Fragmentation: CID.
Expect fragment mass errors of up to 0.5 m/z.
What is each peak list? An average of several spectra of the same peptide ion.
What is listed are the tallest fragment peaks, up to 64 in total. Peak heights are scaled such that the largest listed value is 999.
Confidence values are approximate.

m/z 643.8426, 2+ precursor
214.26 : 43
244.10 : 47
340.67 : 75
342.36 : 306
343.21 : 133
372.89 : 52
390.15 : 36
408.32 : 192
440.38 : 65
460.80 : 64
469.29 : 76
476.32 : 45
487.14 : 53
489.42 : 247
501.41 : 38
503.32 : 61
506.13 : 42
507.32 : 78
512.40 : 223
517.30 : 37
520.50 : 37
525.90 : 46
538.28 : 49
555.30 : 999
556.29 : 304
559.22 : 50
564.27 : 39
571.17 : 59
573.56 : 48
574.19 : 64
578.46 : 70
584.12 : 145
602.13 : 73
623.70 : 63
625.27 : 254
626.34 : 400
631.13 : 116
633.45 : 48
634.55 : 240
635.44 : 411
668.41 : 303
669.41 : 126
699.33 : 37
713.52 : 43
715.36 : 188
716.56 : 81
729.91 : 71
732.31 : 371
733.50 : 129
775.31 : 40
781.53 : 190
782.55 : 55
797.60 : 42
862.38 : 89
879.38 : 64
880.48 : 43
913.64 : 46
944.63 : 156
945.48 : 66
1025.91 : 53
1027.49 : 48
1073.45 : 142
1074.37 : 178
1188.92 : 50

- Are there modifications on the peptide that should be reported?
  Nope.

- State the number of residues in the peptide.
  10 amino acid residues.

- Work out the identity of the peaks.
  y3 = 408.32, y4 = 555.30, y5 = 668.41, y6 = 781.53, y7 = 944.63, y8 = 1073.45, b2 = 214.26, b3 = 343.21, b4 = 506.13, b6 = 732.31, b7 = 879.38, y2-NH3 = 244.10, y3-H2O = 390.15, y4-NH3 = 538.28, b6-NH3 = 715.36, b7-NH3 = 862.38, y4 M+1 = 556.29, y5 M+1 = 669.41, b6 M+1 = 733.50, y6 M+1 = 782.55, b7 M+1 = 880.48, y7 M+1 = 945.48

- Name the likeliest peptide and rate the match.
  VNEYLIFFNK
Match confidence: 99%
Other possibilities: n/a

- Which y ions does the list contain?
  y3, y4, y5, y6, y7 and y8.

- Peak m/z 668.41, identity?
  Identity of m/z 668.41: y5 - the last 5 residues (IFFNK), charge 1+.

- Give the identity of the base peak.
  The peak at m/z 555.30 is y4: the last 4 residues (FFNK), charge 1+.

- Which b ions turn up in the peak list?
  b2, b3, b4, b6 and b7.